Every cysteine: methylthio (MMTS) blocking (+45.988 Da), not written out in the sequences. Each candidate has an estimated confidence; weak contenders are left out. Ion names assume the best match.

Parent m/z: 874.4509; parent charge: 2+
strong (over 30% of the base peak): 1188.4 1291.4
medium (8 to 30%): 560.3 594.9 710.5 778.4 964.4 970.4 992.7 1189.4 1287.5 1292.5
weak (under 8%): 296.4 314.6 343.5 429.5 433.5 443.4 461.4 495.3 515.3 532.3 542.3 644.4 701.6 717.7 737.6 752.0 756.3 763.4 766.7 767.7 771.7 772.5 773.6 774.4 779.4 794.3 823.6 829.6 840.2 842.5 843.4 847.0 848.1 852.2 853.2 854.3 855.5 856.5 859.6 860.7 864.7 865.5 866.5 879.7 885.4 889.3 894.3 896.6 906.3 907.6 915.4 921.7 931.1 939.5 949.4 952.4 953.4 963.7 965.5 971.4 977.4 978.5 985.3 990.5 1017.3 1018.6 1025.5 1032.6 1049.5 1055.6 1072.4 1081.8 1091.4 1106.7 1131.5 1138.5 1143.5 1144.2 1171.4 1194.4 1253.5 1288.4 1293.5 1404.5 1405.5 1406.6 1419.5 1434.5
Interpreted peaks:
- 495.3: y4
- 778.4: y7 +PAD
- 906.3: y8 +Q
- 977.4: y9 +A
- 1188.4: y11 +PN
- 594.9: y11²⁺
- 1287.5: y12 +V
- 461.4: b4
- 560.3: b5 +V
- 842.5: b8 +PNA
- 970.4: b9 +Q
- 1253.5: b12 +PAD
- 542.3: b5-H2O
- 952.4: b9-H2O
- 1049.5: b10-H2O
- 532.3: a5
- 779.4: y7 iso1
- 971.4: b9 iso1
- 978.5: y9 iso1
- 1189.4: y11 iso1
- 1288.4: y12 iso1
First choice: SLLFVPNAQPADSFNK, probability 99%
Chemical formula: C80H122N20O24; Calculated monoisotopic mass: 1746.8941 Da; Error: -3.9 ppm; Bond coverage: 6 of 15; Protein: Heat shock protein 83 (BEMITA_LOCUS7799, A0A7S5HG21); Position in protein: 391-406; Order taken from the database: S1-F4, P6-N7, P10-D12, S13-K16

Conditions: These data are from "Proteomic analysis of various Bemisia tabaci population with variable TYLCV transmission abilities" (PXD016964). Biological source: Bemisia tabaci. Experimental condition: material: whole adult insects; medium: cotton seedlings. Proteins were subjected to digestion with trypsin. MS instrument: LTQ Orbitrap Velos. Fragment masses are of low resolution, good to about 0.5 m/z.